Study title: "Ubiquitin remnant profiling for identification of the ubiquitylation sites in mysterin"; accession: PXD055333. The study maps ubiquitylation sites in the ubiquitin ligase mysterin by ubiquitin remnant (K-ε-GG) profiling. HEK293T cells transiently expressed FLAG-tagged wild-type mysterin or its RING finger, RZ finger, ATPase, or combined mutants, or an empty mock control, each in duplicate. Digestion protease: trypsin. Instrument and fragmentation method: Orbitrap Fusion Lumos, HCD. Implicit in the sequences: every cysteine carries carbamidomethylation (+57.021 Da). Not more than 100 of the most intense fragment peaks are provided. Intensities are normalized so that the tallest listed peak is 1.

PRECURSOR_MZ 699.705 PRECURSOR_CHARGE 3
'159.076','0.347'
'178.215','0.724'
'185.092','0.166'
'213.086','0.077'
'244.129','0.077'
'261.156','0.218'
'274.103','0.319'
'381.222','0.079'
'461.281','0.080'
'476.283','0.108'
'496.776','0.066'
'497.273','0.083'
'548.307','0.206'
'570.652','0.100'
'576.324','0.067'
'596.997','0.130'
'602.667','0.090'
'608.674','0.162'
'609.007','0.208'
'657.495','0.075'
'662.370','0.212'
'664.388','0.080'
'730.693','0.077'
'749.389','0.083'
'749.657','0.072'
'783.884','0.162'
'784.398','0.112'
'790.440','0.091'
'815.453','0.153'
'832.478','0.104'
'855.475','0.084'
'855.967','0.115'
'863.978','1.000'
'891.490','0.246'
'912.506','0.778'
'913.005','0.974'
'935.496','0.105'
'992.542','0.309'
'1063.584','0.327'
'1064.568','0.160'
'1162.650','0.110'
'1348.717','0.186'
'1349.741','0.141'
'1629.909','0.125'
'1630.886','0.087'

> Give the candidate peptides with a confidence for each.
SADPPPAIWVATTK[+114.0429]STVNK
Probability correct: 0.99

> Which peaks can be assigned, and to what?
ion	m/z
b2	159.08
int DP-CO	185.09
int DP	213.09
y2-NH3	244.13
y2	261.16
b3	274.10
y4	461.28
y8 2+	496.78
y5	548.31
y16 3+	608.67
y16 3+ iso1	609.01
int PPPAIW	662.37
int PPAIWV	664.39
b8	749.39
y6	790.44
y14 2+	815.45
y15-NH3 2+	855.48
y15 2+	863.98
y7	891.49
y16 2+	912.51
y16 2+ iso1	913.01
y8	992.54
y9	1063.58
y10	1162.65
y11	1348.72
y14	1629.91